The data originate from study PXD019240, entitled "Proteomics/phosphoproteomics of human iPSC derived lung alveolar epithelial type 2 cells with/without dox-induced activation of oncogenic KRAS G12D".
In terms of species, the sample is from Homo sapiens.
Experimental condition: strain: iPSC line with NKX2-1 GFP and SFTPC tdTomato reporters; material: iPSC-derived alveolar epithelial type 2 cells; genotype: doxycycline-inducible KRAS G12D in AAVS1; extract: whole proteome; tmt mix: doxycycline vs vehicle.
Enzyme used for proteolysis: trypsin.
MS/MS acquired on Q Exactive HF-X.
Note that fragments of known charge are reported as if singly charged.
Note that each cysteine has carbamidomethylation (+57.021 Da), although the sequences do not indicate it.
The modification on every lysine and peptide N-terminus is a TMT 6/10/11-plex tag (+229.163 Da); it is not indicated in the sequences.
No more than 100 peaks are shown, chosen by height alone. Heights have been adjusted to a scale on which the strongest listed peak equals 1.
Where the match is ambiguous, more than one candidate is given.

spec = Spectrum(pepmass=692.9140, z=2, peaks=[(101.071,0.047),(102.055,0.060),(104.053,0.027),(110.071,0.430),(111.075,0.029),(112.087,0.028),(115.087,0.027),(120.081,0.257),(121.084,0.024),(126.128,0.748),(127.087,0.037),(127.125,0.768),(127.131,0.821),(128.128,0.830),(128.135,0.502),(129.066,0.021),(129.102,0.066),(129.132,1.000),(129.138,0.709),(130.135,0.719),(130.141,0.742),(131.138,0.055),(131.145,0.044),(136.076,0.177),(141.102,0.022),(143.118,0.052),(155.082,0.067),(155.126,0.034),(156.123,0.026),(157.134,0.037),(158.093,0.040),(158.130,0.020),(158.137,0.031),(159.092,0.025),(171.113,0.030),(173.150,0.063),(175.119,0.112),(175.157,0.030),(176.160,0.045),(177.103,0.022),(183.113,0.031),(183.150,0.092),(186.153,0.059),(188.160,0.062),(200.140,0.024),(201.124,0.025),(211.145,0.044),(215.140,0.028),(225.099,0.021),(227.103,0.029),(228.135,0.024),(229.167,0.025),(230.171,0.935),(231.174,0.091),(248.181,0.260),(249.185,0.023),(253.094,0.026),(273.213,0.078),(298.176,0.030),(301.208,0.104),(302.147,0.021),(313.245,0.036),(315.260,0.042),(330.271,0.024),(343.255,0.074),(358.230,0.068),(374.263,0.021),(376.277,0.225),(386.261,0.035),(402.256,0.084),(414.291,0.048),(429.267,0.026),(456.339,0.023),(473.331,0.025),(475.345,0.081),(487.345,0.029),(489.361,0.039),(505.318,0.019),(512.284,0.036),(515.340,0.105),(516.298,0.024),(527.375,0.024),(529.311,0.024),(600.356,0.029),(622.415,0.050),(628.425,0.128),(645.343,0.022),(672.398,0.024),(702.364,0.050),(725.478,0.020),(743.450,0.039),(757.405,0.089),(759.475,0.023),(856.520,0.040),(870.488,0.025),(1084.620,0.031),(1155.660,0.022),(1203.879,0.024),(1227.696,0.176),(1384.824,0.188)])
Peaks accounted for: 175.12: y1 +R; 529.31: y5; 757.41: y7 +PM; 870.49: y8 +L; 1084.62: y10 +TL; 301.21: b1 +A; 402.26: b2 +T; 515.34: b3 +L; 628.43: b4 +L; 725.48: b5 +P; 856.52: b6 +M; 158.09: y1-NH3; 302.15: y3-NH3; 512.28: y5-NH3; 273.21: a1; 374.26: a2; 487.35: a3; 1384.82: p; 104.05: imm M; 112.09: imm R-NH3; 230.17: tag ion; 126.13: reporter; 127.13: reporter; 127.13: reporter; 128.13: reporter; 128.14: reporter; 129.13: reporter; 129.14: reporter; 130.14: reporter; 130.14: reporter; 131.14: reporter; 131.15: reporter; 231.17: tag ion 13C
Best match: ATLLPMPLSGR (99%)
Monoisotopic mass: 1383.8111 Da | Mass error: +1.7 ppm | Matched intensity: 71% | Backbone bonds with an ion: 7 of 10 | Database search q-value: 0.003 | Organism: Homo sapiens | Order not shown by the fragments: P7-G10